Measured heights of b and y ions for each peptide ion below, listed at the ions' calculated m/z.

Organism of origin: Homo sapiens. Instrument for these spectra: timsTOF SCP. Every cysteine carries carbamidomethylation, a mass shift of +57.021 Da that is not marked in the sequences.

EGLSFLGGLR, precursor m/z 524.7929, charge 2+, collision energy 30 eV
300.16 21 b3
345.22 35 y3
387.19 36 b4
402.25 100 y4
515.33 77 y5
647.34 33 b6
662.40 99 y6
749.43 65 y7
862.51 12 y8
919.54 18 y9

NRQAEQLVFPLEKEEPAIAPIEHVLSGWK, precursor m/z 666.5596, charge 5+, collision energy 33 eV
200.11 68 b3²⁺
364.18 32 b6²⁺
390.21 24 y3
399.21 31 b3
420.72 38 b7²⁺
470.25 43 b4
470.25 14 b8²⁺
477.25 39 y4
478.25 28 y8²⁺
534.80 20 y9²⁺
583.32 100 y10²⁺
590.33 48 y5
599.29 54 b5
618.84 57 y11²⁺
689.40 19 y6
710.90 45 y13²⁺
727.35 69 b6
759.43 41 y14²⁺
826.46 15 y7
840.43 48 b7
906.47 35 b15²⁺
939.50 49 b8
955.50 17 y8
990.51 28 b17²⁺
1073.58 67 y19²⁺
1165.64 20 y10

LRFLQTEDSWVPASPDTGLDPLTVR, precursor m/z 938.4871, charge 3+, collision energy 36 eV
530.34 50 b4
585.37 7 y5
592.32 86 y11²⁺
638.82 53 b10²⁺
658.40 60 b5
688.35 79 b11²⁺
700.40 37 y6
719.88 100 y14²⁺
759.45 69 b6
769.41 84 y15²⁺
815.91 18 b14²⁺
1090.55 58 b9
1183.63 52 y11
1270.66 50 y12
1276.63 17 b10

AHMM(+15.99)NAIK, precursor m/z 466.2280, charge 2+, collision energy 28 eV
331.23 56 y3
340.14 100 b3
445.28 54 y4
487.18 71 b4
592.31 32 y5
601.22 57 b5
672.26 76 b6
723.35 67 y6
785.34 13 b7
860.41 80 y7

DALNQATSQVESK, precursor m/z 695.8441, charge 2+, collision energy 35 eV
234.14 62 y2
300.16 50 b3
363.19 44 y3
414.20 90 b4
462.26 98 y4
542.26 78 b5
590.31 42 y5
613.29 54 b6
677.35 45 y6
714.34 28 b7
778.39 94 y7
849.43 100 y8
929.43 19 b9
977.49 42 y9
1091.53 25 y10

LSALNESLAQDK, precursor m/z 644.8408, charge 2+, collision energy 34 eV
272.16 53 b3
461.24 26 y4
574.32 33 y5
661.35 56 y6
790.39 100 y7
904.44 47 y8
1027.54 44 b10

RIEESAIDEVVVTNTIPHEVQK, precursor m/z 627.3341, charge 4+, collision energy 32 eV
399.24 44 b3
533.29 100 y9²⁺
583.81 44 y10²⁺
615.31 36 b5
633.35 43 y11²⁺
686.35 28 b6
737.39 27 y6
799.43 30 b7
914.46 18 b8
951.53 22 y8
1043.50 41 b9